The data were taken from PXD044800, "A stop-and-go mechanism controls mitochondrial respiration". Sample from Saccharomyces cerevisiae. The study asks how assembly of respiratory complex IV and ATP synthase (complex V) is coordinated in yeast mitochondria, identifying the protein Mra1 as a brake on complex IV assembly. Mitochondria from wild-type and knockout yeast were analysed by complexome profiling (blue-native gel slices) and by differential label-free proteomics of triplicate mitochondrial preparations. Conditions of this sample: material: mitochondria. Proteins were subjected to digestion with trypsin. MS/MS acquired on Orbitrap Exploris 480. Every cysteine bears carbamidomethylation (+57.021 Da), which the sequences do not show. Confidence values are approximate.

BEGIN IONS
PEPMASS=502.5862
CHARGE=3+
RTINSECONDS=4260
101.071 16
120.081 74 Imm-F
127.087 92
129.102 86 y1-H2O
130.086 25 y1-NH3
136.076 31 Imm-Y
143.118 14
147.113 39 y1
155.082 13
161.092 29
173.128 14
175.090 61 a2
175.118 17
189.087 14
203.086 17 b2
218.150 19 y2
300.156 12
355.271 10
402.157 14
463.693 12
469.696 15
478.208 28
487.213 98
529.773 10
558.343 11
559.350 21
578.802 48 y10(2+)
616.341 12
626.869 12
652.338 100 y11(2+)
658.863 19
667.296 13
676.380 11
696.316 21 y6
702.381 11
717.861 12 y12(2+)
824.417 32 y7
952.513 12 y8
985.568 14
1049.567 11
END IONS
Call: AMFGFKKEEGYAK
ID confidence: 0.99
Formula: C70H104N16O19S
Share of listed intensity explained: 52%
Bond coverage: 8 of 12
Precursor neutral mass: 1504.737 Da